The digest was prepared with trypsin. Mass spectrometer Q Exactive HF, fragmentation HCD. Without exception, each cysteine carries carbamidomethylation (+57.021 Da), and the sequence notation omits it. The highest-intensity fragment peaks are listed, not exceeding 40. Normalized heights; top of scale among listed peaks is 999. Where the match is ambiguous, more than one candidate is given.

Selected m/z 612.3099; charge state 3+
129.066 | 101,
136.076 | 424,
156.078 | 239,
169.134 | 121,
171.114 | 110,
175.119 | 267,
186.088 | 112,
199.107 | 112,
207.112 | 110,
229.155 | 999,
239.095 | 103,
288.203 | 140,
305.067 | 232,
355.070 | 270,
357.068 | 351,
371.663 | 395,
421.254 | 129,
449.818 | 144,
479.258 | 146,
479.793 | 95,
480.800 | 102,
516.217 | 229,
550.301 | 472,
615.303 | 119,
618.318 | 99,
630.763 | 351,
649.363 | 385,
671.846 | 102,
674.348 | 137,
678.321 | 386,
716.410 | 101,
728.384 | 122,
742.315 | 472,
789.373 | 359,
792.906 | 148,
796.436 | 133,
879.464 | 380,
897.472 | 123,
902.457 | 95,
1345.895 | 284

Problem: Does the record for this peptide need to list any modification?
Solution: Yes, list oxidation on M14.

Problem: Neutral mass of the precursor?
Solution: Multiplying (m/z − 1.00728) by 3 gives a neutral mass of 1833.908 Da.

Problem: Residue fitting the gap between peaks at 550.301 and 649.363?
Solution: A difference of 99.062 is observed; it matches valine (V), residue mass 99.068.

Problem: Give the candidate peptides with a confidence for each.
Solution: DLLHAVFTPVPEAM[+15.9949]AAH (99%)

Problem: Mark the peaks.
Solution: 156.078 [y1]; 516.217 [y5]; 742.315 [y7]; 371.663 [y7(2+)]; 479.258 [b4]; 550.301 [b5]; 649.363 [b6]; 796.436 [b7]; 897.472 [b8]; 678.321 [y7-CH4SO]; 879.464 [b8-H2O]; 421.254 [int LHAV]

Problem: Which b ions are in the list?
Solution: b4, b5, b6, b7 and b8.

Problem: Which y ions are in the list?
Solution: y1, y5 and y7.